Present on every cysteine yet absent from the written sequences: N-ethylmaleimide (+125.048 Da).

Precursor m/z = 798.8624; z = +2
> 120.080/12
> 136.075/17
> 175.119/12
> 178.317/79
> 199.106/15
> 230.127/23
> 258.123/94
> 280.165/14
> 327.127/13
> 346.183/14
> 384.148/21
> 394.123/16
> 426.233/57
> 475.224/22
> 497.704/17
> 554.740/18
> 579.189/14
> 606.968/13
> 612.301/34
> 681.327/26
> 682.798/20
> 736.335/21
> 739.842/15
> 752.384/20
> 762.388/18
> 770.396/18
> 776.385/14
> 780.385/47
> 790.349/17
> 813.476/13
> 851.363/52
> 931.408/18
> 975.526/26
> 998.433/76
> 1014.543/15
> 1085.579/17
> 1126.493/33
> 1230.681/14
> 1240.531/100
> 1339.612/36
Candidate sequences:
1. AWVNQFDNFEGNR: 0.99
Error: -0.9 ppm | Intensity explained: 47% | Bonds covered: 9 of 12 | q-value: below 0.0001 | Observed mass: 1595.710 Da | Termini: one end was not made by the enzyme | Order not shown by the fragments: A1-W2, N8-F9, G11-N12
Peak annotations: 175.119: y1 +R, 346.183: y3 +GN, 475.224: y4 +E, 736.335: y6 +NF, 851.363: y7 +D, 998.433: y8 +F, 1126.493: y9 +Q, 1240.531: y10 +N, 1339.612: y11 +V, 258.123: b2 +AW, 554.740: y9-H2O++, 230.127: a2, 790.349: precursor-NH3++, 120.080: immonium F

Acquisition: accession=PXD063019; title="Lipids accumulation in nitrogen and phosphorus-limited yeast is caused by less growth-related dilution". Species listed for the study: Yarrowia lipolytica and Rhodotorula toruloides. The sample: strain: IFO0880; material: cells; method: label-free data-dependent acquisition, Orbitrap Fusion Lumos. The peptides come from proteins digested with trypsin. Fragmentation type: HCD.